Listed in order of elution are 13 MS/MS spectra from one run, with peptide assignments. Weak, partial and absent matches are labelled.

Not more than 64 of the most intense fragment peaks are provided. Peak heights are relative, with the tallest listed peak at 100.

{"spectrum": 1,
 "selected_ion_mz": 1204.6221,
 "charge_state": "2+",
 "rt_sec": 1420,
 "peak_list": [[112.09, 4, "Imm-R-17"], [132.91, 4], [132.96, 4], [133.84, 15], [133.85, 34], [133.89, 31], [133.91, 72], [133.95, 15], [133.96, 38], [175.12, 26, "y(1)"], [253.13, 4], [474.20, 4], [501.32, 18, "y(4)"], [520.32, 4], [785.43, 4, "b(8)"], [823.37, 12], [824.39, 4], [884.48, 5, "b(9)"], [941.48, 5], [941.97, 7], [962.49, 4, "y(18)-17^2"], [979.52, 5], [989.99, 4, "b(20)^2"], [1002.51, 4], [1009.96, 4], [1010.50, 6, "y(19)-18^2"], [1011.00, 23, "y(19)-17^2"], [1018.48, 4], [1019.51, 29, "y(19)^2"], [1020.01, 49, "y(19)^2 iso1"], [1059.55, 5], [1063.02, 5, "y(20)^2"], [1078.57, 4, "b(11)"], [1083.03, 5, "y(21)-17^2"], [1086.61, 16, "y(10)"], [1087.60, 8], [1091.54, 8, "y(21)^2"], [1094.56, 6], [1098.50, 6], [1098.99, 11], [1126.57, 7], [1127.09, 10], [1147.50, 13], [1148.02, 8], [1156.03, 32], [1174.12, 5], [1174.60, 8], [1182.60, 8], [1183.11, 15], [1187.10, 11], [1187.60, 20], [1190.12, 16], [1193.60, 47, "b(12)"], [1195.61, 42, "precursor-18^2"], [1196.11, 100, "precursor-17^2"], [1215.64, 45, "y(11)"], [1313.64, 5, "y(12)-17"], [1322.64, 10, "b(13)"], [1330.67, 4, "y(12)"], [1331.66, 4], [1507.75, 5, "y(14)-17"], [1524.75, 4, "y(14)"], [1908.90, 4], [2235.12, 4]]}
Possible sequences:
1. LIGSPPGYVGHDEGGQLTEAVRR	99%
Monoisotopic mass: 2407.2244 Da
Order not shown by the fragments: P5-Y8, G10-H11, G14-E19, V21-R22

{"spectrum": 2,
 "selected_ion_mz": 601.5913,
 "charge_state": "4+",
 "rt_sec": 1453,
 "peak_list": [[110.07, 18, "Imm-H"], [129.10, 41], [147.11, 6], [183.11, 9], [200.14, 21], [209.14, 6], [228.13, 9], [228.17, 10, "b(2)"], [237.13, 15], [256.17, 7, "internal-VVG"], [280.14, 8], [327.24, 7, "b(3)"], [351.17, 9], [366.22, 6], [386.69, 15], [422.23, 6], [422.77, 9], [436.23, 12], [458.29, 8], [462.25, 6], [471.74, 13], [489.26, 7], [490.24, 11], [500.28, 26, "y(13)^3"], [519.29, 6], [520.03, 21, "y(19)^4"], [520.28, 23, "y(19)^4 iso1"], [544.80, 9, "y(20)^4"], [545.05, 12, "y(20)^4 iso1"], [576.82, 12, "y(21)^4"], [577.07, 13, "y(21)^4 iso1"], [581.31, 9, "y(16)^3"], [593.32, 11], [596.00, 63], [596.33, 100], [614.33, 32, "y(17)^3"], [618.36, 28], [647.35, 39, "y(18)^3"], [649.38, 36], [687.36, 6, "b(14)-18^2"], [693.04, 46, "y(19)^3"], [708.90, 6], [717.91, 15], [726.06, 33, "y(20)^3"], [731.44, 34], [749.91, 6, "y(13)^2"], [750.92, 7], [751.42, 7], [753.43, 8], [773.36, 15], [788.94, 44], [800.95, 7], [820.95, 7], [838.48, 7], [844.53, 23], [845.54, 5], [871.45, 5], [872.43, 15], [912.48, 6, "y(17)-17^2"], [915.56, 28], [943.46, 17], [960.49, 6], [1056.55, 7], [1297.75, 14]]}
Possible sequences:
1. VKVHVVGADGTGRDRIPAWITR	90%
Monoisotopic mass: 2402.3295 Da
Order not shown by the fragments: G7-D9, G10-R22
Another precursor seems to contribute: QVAAHPDAVALIVRSEK (3+, m/z 602.01): y(1) at 147.11, b(2) at 228.13, y(4) at 519.29, y(5) at 618.36, y(6) at 731.44, y(7) at 844.53, y(8) at 915.56, b(10) at 960.49, y(12) at 1297.75

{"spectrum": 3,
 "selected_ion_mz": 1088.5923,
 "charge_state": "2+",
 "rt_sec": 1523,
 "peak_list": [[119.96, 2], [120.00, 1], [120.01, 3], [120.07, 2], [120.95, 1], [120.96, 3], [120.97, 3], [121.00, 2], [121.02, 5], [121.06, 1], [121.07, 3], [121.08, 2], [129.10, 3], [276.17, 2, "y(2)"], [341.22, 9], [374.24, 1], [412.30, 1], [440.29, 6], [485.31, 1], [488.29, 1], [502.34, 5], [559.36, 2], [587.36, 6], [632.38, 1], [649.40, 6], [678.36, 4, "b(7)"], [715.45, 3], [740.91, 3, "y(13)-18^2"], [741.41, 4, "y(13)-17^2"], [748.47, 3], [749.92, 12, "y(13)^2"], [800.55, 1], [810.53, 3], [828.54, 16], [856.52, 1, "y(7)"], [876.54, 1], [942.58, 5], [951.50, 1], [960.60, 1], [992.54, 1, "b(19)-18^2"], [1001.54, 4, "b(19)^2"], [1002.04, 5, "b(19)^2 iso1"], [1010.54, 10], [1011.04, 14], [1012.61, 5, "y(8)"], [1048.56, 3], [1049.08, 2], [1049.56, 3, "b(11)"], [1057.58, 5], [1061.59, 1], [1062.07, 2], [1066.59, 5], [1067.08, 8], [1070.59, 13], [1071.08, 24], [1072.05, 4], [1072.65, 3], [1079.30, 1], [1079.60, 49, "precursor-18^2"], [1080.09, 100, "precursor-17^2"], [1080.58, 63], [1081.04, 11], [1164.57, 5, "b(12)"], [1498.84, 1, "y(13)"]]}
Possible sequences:
1. VHVVGADGTGRDRIPAWITR	90%
Monoisotopic mass: 2175.1661 Da
Order not shown by the fragments: V1-D7, G8-R11, I14-I18

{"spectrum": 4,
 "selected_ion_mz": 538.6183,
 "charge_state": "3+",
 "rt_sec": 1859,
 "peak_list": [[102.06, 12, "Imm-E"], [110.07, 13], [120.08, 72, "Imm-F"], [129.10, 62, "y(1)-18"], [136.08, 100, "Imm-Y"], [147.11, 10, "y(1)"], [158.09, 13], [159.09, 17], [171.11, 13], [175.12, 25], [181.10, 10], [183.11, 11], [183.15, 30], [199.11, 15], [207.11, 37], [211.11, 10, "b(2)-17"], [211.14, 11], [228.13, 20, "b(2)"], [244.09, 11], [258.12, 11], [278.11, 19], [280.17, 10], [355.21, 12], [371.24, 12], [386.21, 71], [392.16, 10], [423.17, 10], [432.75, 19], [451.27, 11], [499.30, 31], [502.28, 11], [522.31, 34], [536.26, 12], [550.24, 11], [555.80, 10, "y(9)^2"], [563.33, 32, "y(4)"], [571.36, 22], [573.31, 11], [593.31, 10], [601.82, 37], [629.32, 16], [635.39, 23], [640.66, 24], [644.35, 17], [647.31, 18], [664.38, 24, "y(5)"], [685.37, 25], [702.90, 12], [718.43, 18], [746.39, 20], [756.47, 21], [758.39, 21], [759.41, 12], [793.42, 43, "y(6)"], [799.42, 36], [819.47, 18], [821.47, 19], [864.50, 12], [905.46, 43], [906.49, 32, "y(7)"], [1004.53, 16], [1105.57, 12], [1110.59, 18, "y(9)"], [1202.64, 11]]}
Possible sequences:
1. INEFGFIETPYRK	99%
Monoisotopic mass: 1612.8249 Da
Order not shown by the fragments: I1-N2, E3-F4, G5-F6, P10-R12
Another precursor seems to contribute: GGINAPTVFNAAFHAK (3+, m/z 538.95): y(3) at 355.21, y(4) at 502.28, y(5) at 573.31, y(6) at 644.35, y(7) at 758.39, y(8) at 905.46, y(9) at 1004.53, y(11) at 1202.64

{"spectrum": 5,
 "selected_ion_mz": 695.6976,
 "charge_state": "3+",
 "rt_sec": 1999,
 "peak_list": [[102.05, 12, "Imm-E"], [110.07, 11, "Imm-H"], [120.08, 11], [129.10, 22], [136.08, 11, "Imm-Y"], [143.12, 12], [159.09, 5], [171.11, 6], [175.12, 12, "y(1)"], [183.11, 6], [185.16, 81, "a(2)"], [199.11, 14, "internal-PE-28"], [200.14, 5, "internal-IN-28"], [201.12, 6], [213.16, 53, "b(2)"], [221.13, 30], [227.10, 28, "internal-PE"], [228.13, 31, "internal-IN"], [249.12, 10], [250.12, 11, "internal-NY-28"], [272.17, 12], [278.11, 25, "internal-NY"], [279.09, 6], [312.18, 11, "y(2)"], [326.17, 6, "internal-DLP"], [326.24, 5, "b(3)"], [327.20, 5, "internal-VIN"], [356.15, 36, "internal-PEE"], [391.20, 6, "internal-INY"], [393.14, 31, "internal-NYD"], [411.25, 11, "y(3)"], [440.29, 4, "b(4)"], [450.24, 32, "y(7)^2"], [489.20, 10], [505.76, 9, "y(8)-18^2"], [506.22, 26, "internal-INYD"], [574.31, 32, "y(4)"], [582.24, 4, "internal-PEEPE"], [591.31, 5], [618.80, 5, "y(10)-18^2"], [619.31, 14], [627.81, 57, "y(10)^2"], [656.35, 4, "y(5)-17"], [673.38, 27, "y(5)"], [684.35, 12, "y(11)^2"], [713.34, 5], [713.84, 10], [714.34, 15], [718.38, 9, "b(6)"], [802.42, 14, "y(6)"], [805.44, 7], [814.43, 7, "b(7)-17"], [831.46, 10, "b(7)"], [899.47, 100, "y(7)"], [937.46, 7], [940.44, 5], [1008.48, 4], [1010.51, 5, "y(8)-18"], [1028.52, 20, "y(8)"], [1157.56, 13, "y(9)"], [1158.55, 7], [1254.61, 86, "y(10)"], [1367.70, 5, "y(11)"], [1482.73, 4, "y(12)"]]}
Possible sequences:
1. LVINYDLPEEPEVYVHR	99%
Monoisotopic mass: 2084.0579 Da
Order not shown by the fragments: L1-V2

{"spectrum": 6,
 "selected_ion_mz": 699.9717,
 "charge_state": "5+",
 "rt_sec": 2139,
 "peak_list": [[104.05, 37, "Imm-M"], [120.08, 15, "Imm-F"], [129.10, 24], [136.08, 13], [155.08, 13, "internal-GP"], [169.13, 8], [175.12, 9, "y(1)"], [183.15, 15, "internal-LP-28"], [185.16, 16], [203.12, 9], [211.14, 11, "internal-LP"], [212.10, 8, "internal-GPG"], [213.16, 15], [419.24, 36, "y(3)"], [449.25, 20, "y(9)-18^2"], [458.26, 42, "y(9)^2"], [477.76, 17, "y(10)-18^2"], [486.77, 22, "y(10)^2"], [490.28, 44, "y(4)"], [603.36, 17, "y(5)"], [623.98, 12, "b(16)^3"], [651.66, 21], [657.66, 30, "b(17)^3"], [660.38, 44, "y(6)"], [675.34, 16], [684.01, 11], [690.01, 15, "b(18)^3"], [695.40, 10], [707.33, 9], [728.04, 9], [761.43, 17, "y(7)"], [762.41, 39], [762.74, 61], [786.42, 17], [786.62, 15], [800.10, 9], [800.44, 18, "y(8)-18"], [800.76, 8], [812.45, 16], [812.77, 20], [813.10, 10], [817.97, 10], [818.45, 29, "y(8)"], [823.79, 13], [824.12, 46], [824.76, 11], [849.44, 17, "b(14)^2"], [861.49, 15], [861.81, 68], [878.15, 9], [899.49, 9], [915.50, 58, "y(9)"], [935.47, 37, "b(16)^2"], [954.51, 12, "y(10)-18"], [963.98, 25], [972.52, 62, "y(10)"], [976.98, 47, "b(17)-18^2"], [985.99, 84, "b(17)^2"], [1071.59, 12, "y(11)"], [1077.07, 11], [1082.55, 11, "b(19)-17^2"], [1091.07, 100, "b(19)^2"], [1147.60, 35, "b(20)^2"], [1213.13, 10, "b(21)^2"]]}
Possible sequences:
1. VFVHTNKNFRLPEDGDTPIIMVGPGTGIAPFR	99%
Monoisotopic mass: 3494.8133 Da
Order not shown by the fragments: V1-D14, G15-D16, P30-F31

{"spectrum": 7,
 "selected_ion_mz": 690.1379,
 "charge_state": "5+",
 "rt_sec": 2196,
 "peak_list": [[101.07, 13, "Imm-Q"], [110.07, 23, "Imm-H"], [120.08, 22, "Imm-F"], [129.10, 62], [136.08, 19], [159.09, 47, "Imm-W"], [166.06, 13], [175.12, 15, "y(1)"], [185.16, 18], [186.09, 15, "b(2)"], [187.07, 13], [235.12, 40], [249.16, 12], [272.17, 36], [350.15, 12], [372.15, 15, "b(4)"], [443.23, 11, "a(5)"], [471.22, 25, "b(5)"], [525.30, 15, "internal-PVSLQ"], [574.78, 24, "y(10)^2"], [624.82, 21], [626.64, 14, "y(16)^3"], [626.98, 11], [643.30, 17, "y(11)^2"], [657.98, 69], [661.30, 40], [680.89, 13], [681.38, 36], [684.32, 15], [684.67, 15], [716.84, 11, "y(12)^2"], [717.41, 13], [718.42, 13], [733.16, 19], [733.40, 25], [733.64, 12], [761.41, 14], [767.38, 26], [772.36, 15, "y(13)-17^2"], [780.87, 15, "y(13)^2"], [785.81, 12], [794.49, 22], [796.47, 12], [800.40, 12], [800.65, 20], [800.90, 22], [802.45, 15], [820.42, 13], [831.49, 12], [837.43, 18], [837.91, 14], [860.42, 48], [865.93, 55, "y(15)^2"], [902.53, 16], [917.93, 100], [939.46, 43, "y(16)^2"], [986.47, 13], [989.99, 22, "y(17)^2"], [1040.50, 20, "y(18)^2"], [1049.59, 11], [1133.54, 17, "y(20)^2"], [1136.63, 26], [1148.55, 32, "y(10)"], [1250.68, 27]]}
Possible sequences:
1. NAEGVPVSLQWGETTFGIQFHPEVTHSHEGR	90%
Monoisotopic mass: 3445.6440 Da
Order not shown by the fragments: N1-A2, E3-G4, P6-W11, G12-E13, G17-I18, P22-G30

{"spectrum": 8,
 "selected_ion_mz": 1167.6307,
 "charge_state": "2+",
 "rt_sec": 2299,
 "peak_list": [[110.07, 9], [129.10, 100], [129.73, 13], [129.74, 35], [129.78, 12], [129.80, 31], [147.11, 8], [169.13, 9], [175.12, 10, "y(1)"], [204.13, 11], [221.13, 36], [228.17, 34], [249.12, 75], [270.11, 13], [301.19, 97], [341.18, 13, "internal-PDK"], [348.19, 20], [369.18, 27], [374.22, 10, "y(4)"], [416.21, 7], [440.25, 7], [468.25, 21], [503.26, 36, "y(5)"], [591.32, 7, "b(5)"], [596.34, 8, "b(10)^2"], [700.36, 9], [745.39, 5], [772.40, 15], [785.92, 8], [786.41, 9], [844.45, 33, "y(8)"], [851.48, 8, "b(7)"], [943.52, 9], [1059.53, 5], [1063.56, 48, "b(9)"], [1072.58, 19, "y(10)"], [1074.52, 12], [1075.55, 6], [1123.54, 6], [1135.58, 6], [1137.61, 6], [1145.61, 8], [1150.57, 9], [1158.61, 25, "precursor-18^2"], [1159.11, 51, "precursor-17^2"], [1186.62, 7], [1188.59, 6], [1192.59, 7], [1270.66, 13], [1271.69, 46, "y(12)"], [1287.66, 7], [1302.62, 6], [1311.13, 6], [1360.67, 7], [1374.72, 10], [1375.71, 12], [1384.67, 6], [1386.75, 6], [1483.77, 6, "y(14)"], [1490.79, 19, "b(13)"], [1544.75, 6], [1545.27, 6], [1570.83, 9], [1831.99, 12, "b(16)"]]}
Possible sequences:
1. YLTGRFLPDKAIDILDEAGAR	90%
Monoisotopic mass: 2333.2379 Da
Order not shown by the fragments: Y1-R5, F6-L7, P8-D9, I12-D13, I14-D16, A18-A20

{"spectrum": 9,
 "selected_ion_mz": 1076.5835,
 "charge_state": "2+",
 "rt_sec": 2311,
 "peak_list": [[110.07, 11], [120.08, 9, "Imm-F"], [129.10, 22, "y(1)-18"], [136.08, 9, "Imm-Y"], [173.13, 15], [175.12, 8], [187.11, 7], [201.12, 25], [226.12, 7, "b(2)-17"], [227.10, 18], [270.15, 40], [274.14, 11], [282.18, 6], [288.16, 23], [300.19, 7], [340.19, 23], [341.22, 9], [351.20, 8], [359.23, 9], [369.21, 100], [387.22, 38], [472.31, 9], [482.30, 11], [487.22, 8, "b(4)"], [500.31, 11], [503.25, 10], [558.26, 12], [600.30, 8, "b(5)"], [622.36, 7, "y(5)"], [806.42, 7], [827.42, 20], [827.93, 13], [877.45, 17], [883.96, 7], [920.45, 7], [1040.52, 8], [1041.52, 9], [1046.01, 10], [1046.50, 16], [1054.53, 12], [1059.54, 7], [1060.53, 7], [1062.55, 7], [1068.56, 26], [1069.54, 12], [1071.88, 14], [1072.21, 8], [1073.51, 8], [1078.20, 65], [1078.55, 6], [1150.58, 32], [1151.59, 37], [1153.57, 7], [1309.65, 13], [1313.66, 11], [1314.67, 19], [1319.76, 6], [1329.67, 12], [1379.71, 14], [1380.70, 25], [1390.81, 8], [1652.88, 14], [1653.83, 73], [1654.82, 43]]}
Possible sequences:
1. NKEDLYAGDLALKVIQFSK	60%
Another precursor seems to contribute: SISVIPEIYPGQSVSLHAPSA (2+, m/z 1076.57): b(2) at 201.12, y(3) at 274.14, b(3) at 288.16, b(4) at 387.22, b(5) at 500.31, y(12) at 1150.58

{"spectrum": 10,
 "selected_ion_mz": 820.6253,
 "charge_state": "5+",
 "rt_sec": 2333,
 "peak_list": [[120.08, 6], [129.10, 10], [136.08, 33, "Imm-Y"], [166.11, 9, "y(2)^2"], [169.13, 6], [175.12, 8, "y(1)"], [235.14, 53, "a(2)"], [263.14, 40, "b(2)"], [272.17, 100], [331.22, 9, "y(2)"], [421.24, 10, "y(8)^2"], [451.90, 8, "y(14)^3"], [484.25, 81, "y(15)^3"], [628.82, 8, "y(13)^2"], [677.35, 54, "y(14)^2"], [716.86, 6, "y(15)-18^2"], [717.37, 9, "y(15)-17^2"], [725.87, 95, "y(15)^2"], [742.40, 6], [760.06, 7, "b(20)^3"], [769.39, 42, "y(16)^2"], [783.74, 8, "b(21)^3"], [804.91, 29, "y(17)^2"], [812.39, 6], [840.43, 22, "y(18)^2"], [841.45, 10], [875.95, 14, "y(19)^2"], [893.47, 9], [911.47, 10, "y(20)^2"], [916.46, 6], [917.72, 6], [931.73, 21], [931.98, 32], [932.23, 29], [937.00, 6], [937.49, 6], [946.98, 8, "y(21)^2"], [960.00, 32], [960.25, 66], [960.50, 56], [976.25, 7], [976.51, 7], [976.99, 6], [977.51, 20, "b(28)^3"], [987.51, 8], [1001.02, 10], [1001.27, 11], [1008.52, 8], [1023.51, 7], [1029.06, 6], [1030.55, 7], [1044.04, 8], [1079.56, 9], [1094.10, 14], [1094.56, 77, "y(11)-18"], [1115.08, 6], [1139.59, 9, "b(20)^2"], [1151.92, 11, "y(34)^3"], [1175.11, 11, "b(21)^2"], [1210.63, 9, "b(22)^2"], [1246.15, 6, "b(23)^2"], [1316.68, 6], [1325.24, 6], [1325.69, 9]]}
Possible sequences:
1. VYLGNVSDYLEKVEREQALAAAAASPPSGAAEPGAGLDRR	90%
Monoisotopic mass: 4098.0770 Da
Order not shown by the fragments: V1-Y2, L3-V6, S7-L19, G29-E32, P33-D38

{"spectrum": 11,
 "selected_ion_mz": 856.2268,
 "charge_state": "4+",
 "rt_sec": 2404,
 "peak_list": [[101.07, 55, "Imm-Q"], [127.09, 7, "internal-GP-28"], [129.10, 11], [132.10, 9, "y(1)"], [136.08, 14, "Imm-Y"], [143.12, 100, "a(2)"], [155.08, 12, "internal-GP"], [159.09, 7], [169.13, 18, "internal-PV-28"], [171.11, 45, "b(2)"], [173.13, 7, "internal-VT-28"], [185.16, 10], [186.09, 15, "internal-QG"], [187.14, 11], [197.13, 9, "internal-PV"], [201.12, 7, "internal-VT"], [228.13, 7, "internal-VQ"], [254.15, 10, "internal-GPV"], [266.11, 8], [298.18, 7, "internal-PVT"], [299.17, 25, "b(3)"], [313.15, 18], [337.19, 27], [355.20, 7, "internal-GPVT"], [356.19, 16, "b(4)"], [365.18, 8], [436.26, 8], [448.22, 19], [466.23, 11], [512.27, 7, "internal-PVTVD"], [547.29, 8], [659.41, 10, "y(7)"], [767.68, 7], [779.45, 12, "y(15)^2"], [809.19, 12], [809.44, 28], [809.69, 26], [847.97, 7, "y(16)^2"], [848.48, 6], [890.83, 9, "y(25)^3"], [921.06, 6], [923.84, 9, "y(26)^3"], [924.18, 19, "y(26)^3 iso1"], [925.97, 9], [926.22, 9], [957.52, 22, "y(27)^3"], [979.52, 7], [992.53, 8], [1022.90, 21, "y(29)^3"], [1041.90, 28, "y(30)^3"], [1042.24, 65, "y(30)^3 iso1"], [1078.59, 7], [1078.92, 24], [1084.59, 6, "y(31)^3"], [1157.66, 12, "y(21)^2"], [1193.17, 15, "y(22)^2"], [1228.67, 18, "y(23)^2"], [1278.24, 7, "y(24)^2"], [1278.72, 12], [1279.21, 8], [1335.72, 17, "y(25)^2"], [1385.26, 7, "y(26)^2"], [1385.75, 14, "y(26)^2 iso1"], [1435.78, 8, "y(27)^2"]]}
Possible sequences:
1. AVQGPVTVDVAASYLQKHPNAKFLLDKGAASLL	90%
Monoisotopic mass: 3420.8769 Da
Order not shown by the fragments: A1-V2, P5-V6, S13-K17, P19-D26, K27-L32

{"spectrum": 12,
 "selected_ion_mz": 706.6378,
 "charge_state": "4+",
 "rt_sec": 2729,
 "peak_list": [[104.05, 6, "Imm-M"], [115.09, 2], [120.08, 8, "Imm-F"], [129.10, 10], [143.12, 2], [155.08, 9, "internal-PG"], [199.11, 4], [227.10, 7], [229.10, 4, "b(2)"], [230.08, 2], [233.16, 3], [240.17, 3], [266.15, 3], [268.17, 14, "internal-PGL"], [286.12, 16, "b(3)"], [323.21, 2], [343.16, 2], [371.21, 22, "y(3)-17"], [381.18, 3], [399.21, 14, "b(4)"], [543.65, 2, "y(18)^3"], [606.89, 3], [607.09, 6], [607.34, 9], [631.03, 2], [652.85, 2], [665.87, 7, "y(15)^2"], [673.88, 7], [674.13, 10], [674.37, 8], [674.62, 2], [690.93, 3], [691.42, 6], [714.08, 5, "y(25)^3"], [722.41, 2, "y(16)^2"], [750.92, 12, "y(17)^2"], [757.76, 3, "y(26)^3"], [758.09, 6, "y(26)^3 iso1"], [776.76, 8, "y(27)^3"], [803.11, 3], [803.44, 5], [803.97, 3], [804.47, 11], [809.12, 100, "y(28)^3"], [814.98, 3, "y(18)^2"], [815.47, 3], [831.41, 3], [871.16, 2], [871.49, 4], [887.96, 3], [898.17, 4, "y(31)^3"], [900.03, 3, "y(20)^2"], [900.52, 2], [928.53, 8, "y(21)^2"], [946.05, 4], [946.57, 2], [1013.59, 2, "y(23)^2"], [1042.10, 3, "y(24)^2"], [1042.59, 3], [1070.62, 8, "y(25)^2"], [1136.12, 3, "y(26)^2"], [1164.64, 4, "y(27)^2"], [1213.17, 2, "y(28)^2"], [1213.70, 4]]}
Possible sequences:
1. MPGLPGMGGGLGGLKGLGGLGGGLGGLFGGRR	90%
Monoisotopic mass: 2822.5160 Da
Order not shown by the fragments: G10-L11, G13-L14, G18-R32

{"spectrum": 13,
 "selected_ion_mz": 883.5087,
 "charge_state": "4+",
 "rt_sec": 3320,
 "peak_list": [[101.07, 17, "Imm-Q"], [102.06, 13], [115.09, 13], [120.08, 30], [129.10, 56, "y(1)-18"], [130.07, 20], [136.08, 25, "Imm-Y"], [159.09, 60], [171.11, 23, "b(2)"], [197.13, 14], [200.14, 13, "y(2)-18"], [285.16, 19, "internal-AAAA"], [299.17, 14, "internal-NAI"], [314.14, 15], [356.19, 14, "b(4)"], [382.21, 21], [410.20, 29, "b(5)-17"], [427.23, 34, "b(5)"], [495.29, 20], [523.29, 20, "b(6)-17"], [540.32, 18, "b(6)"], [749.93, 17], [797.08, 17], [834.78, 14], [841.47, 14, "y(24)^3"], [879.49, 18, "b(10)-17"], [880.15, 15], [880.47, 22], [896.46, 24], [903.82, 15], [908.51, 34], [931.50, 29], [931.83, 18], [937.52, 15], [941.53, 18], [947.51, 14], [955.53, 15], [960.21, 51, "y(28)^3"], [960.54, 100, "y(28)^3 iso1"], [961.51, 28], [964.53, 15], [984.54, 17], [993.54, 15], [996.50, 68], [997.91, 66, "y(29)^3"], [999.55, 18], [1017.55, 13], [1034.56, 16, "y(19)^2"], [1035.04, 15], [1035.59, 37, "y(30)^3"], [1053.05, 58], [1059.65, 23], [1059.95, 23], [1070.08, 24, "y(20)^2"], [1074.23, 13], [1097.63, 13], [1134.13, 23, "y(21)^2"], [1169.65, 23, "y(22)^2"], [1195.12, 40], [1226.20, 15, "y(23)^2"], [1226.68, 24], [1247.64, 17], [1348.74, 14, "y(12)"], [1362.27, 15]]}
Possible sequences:
1. LGANAILGVSLALAKAAAAQLHQPLYRYLGGPNAK	90%
Monoisotopic mass: 3529.9885 Da
Order not shown by the fragments: L1-G2, A3-N4, G8-L11, A17-Q23, P24-K35

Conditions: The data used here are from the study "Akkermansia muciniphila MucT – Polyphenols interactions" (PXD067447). The sample originates from Akkermansia muciniphila ATCC BAA-835. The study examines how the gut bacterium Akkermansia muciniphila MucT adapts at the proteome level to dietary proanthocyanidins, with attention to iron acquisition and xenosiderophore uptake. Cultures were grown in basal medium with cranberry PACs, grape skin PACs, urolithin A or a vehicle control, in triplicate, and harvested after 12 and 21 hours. Conditions of this sample: strain: MucT (ATCC BAA-835); material: cells; medium: basal medium; treatment: vehicle control; time: 12 h. The digest was prepared with trypsin. MS instrument: Orbitrap Exploris 480 | fragmentation: HCD.